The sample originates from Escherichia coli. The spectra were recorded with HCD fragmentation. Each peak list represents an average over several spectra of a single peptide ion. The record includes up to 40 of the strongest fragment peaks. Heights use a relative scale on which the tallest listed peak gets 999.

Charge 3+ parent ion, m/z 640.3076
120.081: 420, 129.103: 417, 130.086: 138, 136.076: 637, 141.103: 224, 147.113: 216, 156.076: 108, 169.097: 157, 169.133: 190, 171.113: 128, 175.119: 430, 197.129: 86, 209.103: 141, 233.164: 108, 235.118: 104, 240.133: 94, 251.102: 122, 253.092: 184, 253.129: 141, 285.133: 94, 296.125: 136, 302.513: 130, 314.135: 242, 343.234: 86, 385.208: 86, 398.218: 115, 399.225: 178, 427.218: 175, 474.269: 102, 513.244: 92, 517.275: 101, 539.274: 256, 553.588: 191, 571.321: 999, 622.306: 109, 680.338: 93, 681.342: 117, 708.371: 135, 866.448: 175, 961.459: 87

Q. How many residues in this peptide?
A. The peptide has 16 residues.

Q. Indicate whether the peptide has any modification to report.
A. No, nothing to report.

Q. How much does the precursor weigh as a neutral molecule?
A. Evaluating 3 × (m/z − 1.00728) gives 1917.901 Da.

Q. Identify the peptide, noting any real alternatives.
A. LFHDYETFGTHPALDR
How sure: 99%

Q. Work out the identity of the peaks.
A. y1 at 175.119; y4 at 474.269; y5 at 571.321; y6 at 708.371; y8 at 866.448; y11++ at 622.306; y14+++ at 553.588; b3 at 398.218; b4 at 513.244; a2 at 233.164; internal PA-CO at 141.103; internal PA at 169.097; internal HP at 235.118; internal HD at 253.092; internal FH at 285.133; Imm-F at 120.081; Imm-Y at 136.076